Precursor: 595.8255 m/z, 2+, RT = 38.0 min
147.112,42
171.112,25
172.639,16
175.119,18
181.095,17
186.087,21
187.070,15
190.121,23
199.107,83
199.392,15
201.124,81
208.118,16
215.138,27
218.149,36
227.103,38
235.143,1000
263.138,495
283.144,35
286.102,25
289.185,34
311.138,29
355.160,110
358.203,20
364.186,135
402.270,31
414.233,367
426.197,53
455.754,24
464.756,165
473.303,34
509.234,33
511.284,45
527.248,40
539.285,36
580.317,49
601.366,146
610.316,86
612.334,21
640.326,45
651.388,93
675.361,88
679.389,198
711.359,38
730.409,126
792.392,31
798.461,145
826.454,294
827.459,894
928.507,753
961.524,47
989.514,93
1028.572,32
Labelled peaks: 147.112 y1; 218.149 y2; 289.185 y3; 402.270 y4; 473.303 y5; 601.366 y6; 730.409 y7; 827.459 y8; 414.233 y8(2+); 928.507 y9; 464.756 y9(2+); 263.138 b2; 364.186 b3; 201.124 y2-17; 455.754 y9-18(2+); 235.143 a2; 171.112 internal-TP-28; 181.095 internal-TP-18; 199.107 internal-TP; 227.103 internal-PE; 355.160 internal-PEQ; 426.197 internal-PEQA; 539.285 internal-PEQAL; 610.316 internal-PEQALA
What it could be:
#1 YVTPEQALAAK | 0.99
Modifications: none | Molecular formula: C54H87N13O17 | Share of listed intensity explained: 76% | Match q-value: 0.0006 | Precursor neutral mass: 1189.636 Da | Order not fixed by the main ion series: Y1-V2

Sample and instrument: The sample under study is from Arabidopsis thaliana. The proteins had been digested by trypsin.